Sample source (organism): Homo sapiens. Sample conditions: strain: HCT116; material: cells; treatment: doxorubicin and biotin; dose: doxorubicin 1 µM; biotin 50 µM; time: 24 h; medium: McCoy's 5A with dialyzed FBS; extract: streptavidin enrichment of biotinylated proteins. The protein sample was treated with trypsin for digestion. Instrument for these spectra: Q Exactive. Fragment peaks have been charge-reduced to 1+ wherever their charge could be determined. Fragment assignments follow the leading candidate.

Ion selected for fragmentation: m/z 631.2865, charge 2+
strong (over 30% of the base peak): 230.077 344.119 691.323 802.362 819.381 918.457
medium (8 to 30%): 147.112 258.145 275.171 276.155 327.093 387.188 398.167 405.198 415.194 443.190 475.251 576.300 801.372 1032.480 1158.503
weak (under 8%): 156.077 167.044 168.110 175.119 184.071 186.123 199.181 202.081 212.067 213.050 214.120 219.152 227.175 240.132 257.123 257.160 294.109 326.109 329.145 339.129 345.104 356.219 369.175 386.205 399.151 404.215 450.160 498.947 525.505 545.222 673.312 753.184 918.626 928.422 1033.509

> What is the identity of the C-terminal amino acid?
Lysine, written K.

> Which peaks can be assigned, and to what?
[(147.112, "y1"), (186.123, "int(NV-CO)"), (202.081, "a2"), (212.067, "b2-H2O"), (213.050, "b2-NH3"), (214.120, "int(NV)"), (230.077, "b2"), (257.160, "y2-H2O"), (258.145, "y2-NH3"), (275.171, "y2"), (326.109, "b3-H2O"), (327.093, "b3-NH3"), (329.145, "int(DNV)"), (344.119, "b3"), (386.205, "y3-H2O"), (387.188, "y3-NH3"), (404.215, "y3"), (415.194, "a4"), (443.190, "b4"), (475.251, "y4"), (576.300, "y5"), (673.312, "y6-H2O"), (691.323, "y6"), (801.372, "y7-H2O"), (802.362, "y7-NH3"), (819.381, "y7"), (918.457, "y8"), (1032.480, "y9")]

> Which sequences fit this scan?
1. NDNVQDTAEQK, probability 99%

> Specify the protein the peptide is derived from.
Tumor necrosis factor receptor superfamily member 6 (FAS, P25445), residues 264 to 274.